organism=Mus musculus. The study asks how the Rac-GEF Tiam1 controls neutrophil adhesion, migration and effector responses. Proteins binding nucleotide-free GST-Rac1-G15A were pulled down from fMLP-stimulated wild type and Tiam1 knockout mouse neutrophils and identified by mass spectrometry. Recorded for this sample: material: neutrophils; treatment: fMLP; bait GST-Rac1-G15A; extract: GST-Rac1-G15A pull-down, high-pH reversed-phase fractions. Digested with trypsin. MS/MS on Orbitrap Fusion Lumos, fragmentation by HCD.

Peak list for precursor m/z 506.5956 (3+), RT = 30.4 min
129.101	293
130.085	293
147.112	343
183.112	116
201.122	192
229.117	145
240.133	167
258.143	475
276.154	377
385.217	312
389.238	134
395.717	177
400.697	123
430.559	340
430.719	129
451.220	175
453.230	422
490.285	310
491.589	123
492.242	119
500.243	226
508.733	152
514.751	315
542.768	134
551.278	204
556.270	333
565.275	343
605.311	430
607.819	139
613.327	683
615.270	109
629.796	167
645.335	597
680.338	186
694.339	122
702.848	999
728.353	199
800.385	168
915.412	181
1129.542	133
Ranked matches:
- LDLRDDK[+57.0215]DTIEK, probability 90%
Modifications: carbamidomethylation on K7; Elemental formula: C63H108N18O25; Monoisotopic mass: 1516.7733 Da; Mass error: -5.5 ppm; Matched intensity: 77%; Backbone bonds with an ion: 9 of 11
Marked peaks:
129.10: y1-18
130.09: y1-17
147.11: y1
201.12: a2
229.12: b2
258.14: y2-18
276.15: y2
385.22: internal DLR
389.24: y3
395.72: y6^2+
430.56: y10^3+
453.23: y7^2+
490.29: y4
500.24: internal DLRD
514.75: b8^2+
556.27: b9-18^2+
565.28: b9^2+
605.31: y5
613.33: b5
645.34: y10^2+
694.34: y11-17^2+
702.85: y11^2+
728.35: b6
1129.54: b9